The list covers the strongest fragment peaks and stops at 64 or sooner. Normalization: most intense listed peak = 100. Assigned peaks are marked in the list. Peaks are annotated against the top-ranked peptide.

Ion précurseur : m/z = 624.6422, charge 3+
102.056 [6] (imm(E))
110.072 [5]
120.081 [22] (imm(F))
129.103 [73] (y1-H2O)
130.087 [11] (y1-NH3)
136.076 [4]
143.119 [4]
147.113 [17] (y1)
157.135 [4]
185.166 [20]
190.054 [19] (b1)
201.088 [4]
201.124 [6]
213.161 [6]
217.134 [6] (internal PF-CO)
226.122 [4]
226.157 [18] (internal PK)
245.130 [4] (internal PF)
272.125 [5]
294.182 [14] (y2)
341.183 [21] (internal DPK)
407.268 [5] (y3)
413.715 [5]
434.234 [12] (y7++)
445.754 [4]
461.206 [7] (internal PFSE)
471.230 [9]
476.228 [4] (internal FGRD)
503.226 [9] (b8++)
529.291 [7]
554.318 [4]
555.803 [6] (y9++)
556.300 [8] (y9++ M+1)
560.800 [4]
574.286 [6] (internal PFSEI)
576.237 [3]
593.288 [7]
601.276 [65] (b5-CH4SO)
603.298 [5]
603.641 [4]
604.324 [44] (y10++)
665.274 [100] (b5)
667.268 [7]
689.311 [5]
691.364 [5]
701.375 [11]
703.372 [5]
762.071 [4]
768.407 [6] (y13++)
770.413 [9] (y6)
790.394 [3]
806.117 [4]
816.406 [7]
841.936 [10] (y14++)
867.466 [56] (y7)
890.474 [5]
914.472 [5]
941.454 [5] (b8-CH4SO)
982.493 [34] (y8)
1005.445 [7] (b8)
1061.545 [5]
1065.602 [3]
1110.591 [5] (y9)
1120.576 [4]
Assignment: (ac)-M(ox)FGRDPKDPFSEIFK (0.99)
Elemental formula: C86H126N20O25S | Calculated mass: 1870.8924 Da | Precursor mass error: +6.6 ppm | Intensity explained: 76% | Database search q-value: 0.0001 | Species: Methanococcus maripaludis | Residues whose order the peaks leave open: G3-D5, F10-E12

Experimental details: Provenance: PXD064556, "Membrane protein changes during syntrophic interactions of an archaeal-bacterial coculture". Species listed for the study: Nitratidesulfovibrio vulgaris str. Hildenborough and Methanococcus maripaludis S2. Recorded for this sample: material: whole cells; medium: CCMA medium, anaerobic, 37 °C; time: stationary phase. Protein digestion was performed with trypsin. Fragmentation by HCD; spectra measured on Orbitrap Exploris 480.